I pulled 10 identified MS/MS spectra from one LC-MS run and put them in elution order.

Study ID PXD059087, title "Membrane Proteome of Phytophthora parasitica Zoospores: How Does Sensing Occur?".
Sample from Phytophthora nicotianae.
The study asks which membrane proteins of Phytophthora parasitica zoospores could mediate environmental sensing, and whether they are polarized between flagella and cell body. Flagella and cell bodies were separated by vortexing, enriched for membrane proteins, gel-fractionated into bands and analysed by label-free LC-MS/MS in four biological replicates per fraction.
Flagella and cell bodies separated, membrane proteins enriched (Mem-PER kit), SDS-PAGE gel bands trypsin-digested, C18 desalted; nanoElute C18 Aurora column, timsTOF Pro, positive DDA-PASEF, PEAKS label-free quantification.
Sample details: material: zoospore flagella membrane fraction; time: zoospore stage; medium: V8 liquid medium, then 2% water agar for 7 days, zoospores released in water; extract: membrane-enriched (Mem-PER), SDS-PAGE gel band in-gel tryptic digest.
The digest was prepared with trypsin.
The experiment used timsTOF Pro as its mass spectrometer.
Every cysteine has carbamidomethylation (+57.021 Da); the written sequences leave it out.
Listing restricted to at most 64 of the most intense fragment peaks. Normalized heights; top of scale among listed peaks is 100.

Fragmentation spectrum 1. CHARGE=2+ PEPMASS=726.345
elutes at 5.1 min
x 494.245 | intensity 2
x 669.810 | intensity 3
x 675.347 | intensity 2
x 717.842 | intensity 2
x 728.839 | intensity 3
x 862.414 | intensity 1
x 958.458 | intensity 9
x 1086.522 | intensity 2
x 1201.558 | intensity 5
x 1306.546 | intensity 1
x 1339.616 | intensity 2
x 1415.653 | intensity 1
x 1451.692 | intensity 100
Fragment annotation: {"y6": 675.347, "y9": 958.458, "y10": 1086.522, "y11": 1201.558, "y12++": 669.810, "b4": 494.245, "precursor-NH3++": 717.842, "precursor": 1451.692}
Call: IHDQPADDANSLR, 90%

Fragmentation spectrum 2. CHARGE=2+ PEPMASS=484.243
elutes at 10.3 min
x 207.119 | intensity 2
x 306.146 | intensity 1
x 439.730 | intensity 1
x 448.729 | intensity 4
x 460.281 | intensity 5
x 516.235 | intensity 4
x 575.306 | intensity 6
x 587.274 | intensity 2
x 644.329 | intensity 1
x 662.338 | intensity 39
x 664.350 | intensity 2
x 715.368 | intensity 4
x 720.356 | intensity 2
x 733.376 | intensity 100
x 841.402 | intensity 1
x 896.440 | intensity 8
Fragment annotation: {"y4": 460.281, "y5": 575.306, "y6": 662.338, "y7": 733.376, "y8": 896.440, "b3": 306.146, "y6-H2O": 644.329, "y7-H2O": 715.368}
Call: AYASDLEAK, 99%

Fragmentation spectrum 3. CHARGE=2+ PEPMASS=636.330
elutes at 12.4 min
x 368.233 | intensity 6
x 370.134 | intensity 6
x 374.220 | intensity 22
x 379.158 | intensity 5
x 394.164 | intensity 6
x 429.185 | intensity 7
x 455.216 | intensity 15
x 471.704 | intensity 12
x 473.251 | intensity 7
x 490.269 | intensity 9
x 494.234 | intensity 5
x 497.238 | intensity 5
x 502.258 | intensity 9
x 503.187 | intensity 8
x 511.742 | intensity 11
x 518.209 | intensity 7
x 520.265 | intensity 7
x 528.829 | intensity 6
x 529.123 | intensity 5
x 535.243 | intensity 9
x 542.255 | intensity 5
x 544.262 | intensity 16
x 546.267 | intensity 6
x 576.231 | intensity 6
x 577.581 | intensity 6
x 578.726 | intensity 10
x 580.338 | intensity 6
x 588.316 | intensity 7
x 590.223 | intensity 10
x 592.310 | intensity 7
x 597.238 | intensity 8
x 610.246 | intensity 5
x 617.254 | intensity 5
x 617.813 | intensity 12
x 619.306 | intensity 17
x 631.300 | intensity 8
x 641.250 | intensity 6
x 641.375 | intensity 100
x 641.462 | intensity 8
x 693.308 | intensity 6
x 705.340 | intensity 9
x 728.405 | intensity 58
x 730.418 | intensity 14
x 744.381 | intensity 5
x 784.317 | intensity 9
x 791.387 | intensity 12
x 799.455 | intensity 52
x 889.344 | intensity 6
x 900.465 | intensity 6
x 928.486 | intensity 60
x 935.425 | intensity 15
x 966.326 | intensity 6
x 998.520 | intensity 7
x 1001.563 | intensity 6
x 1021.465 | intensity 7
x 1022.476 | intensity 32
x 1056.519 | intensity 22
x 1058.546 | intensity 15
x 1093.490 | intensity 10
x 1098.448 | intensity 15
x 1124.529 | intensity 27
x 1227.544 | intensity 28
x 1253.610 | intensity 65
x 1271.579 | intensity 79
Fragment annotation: {"y3": 374.220, "y6": 641.375, "y7": 728.405, "y8": 799.455, "y9": 928.486, "b5": 544.262, "b6": 631.300, "y10-H2O++": 520.265, "b4-H2O": 455.216}
Call: LTEEASPGIQAR, 90%

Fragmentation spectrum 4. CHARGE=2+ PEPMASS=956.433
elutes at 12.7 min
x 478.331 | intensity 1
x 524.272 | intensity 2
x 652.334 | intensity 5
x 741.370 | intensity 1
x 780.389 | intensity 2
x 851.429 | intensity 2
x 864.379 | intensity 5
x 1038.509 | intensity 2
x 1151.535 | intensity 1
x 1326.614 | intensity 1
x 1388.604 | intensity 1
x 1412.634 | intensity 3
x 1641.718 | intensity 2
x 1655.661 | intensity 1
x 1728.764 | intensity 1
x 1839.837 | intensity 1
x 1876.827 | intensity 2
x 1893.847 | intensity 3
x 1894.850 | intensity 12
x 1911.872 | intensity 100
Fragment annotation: {"y4": 524.272, "y5": 652.334, "y6": 780.389, "y7": 851.429, "y16++": 864.379, "b14": 1388.604, "precursor": 1911.872}
Call: AISDNSSSNNAAQQEFTK, 90%

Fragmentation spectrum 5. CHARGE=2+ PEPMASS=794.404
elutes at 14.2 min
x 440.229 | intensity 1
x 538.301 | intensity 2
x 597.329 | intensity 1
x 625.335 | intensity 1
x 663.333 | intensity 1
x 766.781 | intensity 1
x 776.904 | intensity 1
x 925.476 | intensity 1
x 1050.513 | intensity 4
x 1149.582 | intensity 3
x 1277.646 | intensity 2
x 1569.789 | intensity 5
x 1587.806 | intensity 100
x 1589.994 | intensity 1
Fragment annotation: {"y7": 663.333, "y11": 1050.513, "y12": 1149.582, "y13": 1277.646, "b5": 538.301, "b6": 625.335, "b9": 925.476, "precursor": 1587.806}
Call: PNVQVSSNVSSAGVDK, 90%

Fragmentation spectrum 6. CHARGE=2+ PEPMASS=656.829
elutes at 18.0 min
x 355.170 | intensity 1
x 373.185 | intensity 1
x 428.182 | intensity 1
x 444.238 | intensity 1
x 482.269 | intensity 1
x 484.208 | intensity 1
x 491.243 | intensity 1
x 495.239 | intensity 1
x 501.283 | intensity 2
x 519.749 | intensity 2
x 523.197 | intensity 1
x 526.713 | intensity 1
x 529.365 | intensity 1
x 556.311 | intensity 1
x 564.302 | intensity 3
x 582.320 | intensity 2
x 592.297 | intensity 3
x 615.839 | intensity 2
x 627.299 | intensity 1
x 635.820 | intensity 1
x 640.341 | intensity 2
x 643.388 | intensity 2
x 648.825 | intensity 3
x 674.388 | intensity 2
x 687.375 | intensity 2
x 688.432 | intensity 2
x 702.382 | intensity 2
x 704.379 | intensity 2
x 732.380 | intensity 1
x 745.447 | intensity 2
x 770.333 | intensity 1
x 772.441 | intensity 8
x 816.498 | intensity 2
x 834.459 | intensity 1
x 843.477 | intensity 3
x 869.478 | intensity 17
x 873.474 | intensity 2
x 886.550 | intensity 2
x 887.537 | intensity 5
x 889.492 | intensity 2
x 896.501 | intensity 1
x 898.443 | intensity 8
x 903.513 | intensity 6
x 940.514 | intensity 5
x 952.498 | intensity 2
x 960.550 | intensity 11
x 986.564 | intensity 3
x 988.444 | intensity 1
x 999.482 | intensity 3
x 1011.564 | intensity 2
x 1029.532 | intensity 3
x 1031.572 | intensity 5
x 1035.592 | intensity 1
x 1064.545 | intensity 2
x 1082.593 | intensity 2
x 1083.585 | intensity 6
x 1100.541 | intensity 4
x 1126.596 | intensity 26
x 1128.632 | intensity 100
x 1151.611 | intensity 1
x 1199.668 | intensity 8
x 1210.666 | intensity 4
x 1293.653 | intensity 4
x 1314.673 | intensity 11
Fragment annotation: {"y5": 643.388, "y6": 772.441, "y7": 843.477, "y9": 1029.532, "y10": 1126.596, "y8-H2O": 896.501}
Call: DAPDAAEQIQVR, 90%

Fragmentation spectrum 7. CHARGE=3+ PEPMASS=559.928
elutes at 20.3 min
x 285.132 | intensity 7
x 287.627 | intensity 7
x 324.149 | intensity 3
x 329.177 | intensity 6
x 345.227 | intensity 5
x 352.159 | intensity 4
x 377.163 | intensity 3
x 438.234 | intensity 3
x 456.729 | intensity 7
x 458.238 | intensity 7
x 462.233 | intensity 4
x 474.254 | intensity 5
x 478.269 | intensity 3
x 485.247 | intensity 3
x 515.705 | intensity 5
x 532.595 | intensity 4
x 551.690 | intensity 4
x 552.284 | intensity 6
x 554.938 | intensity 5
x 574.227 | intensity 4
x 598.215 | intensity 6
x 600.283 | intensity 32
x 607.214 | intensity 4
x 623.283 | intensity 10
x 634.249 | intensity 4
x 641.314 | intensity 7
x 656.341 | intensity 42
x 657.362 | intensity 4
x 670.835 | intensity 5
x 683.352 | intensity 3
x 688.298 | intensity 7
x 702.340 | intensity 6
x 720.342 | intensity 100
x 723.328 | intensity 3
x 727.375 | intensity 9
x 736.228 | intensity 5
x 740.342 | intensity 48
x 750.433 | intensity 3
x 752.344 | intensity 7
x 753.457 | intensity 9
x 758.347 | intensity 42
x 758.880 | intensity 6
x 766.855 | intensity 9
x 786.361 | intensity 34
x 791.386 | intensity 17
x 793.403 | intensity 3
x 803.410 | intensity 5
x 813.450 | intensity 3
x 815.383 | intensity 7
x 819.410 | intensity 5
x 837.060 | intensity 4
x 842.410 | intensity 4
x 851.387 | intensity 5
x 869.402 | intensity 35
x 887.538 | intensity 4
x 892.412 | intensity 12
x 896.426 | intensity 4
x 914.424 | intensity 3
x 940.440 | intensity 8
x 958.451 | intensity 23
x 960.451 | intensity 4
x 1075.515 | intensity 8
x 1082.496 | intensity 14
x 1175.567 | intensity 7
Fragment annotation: {"y5": 623.283, "y6": 720.342, "y7": 791.386, "y8": 892.412, "b2": 285.132, "b4": 485.247, "b5": 600.283, "b6": 786.361, "b8": 958.451, "y6-CH4SO": 656.341, "y6-H2O": 702.340, "y6-NH3++": 352.159, "y7-CH4SO": 727.375, "b7-H2O": 869.402, "b8-H2O": 940.440}
Call: HFTVDWTAPQSNM(+15.99)K, 99%

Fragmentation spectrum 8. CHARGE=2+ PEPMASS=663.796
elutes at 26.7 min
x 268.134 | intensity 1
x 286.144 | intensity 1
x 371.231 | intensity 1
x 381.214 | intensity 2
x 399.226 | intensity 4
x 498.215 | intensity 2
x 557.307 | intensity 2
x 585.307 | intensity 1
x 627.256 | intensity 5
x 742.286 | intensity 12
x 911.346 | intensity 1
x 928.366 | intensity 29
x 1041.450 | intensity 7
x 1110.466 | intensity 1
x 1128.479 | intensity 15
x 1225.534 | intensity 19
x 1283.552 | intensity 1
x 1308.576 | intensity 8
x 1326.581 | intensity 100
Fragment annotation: {"y3": 498.215, "y4": 627.256, "y5": 742.286, "y6": 928.366, "y7": 1041.450, "y8": 1128.479, "y9": 1225.534, "b3": 286.144, "b4": 399.226, "b5": 585.307, "y6-NH3": 911.346, "y8-H2O": 1110.466, "b3-H2O": 268.134, "b4-H2O": 381.214, "a4": 371.231, "a5": 557.307, "precursor": 1326.581}
Call: TPSIWDEYCR, 99%

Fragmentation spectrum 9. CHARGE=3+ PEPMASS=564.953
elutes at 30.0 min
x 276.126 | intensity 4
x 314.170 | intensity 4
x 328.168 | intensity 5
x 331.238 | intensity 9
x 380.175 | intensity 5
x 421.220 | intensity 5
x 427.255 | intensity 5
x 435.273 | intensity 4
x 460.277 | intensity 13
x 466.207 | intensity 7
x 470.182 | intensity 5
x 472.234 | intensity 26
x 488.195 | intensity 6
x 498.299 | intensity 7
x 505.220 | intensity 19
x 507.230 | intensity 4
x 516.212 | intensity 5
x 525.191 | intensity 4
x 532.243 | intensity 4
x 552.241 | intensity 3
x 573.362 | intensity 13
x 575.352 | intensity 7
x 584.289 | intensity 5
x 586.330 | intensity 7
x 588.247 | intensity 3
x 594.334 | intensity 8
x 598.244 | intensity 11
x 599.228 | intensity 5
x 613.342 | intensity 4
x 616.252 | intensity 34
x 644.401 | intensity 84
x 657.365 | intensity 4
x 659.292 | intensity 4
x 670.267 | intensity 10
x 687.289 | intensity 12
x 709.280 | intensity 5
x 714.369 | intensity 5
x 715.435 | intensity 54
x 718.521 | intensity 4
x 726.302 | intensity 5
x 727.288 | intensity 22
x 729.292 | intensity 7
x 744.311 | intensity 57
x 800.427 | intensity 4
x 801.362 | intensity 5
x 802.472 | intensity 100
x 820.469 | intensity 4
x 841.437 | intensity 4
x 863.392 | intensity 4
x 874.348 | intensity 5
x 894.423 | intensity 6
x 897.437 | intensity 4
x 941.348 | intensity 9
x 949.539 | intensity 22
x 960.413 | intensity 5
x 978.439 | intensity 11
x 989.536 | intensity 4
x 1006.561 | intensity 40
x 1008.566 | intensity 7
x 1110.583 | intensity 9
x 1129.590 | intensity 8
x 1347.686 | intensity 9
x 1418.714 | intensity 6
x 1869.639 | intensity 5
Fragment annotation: {"y3": 331.238, "y4": 460.277, "y5": 573.362, "y6": 644.401, "y7": 715.435, "y8": 802.472, "y9": 949.539, "y10": 1006.561, "b3": 328.168, "b4": 488.195, "b5": 616.252, "b6": 687.289, "b7": 744.311, "y10-NH3": 989.536, "y12-H2O++": 594.334, "y13-H2O": 1347.686, "y14-H2O": 1418.714, "b4-H2O": 470.182, "b5-H2O": 598.244, "b5-NH3": 599.228, "b6-NH3": 670.267, "b7-H2O": 726.302, "b7-NH3": 727.288, "b8-NH3": 874.348, "b9-H2O": 960.413, "a6": 659.292, "internal-ALE": 314.170, "internal-ALEL": 427.255}
Call: QQACQAGFSAALELAK, 99%

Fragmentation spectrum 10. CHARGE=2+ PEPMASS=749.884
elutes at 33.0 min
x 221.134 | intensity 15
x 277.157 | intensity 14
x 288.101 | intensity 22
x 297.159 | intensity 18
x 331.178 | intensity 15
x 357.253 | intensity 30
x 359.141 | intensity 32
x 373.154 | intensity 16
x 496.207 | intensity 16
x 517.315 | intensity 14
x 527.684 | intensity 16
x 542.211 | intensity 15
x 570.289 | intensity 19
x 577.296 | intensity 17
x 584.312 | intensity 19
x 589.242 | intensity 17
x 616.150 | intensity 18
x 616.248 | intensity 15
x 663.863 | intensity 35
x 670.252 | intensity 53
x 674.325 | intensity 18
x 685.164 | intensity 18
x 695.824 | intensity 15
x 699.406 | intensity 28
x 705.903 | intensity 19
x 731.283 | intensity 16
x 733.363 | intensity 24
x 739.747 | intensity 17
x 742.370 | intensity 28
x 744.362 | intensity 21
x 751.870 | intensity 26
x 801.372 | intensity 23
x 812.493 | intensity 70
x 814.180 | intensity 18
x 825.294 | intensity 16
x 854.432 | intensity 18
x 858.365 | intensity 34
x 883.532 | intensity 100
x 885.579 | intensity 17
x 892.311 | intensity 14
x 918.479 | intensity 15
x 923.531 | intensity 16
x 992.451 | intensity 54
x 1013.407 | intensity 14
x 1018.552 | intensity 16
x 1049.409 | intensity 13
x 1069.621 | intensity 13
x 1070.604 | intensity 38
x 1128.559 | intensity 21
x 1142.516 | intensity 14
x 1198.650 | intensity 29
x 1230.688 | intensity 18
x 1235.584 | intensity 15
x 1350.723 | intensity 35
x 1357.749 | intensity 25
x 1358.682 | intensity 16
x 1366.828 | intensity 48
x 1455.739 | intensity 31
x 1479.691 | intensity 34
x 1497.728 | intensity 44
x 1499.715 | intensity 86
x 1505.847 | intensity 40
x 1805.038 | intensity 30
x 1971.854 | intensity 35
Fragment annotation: {"y3": 357.253, "y7": 699.406, "y8": 812.493, "y9": 883.532, "y10": 1069.621, "y11": 1198.650, "y12++": 663.863, "b5": 616.248, "b11": 1142.516, "b6-NH3": 670.252}
Call: DGQEWAIDAGVIPK, 99%